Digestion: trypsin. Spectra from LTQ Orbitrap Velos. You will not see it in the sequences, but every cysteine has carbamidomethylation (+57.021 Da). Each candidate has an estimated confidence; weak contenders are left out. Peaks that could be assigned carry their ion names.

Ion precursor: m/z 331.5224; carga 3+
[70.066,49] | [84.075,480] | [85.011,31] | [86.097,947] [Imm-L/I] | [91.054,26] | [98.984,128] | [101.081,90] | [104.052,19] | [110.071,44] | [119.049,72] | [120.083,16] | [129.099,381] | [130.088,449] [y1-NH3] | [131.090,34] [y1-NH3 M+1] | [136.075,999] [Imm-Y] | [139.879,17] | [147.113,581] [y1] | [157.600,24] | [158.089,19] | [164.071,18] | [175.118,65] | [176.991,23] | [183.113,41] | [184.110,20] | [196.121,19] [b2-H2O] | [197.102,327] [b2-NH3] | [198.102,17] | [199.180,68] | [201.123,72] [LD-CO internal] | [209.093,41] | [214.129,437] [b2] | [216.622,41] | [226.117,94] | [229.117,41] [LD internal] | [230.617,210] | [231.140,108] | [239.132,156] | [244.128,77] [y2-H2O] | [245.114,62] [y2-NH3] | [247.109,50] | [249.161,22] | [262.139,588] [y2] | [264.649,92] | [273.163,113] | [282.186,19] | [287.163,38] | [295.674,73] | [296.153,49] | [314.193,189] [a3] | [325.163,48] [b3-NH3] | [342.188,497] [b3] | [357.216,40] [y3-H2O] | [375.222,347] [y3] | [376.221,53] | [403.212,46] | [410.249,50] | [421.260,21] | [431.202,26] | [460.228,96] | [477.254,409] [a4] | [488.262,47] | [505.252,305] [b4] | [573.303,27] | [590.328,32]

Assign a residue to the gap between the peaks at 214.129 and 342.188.
For a gap of 128.059, the match is glutamine (Q), with residue mass 128.059.

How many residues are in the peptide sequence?
It contains 8 residues.

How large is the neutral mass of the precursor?
It is 991.545 Da, since (m/z − 1.00728) × 3 gives that value.

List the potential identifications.
- GRQYLLDK	0.99

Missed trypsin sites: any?
1 (after R2).

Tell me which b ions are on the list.
b2, b3 and b4.

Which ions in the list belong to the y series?
y1, y2 and y3.

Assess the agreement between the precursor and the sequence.
Error +0.3 ppm vs. calculated m/z 331.5223.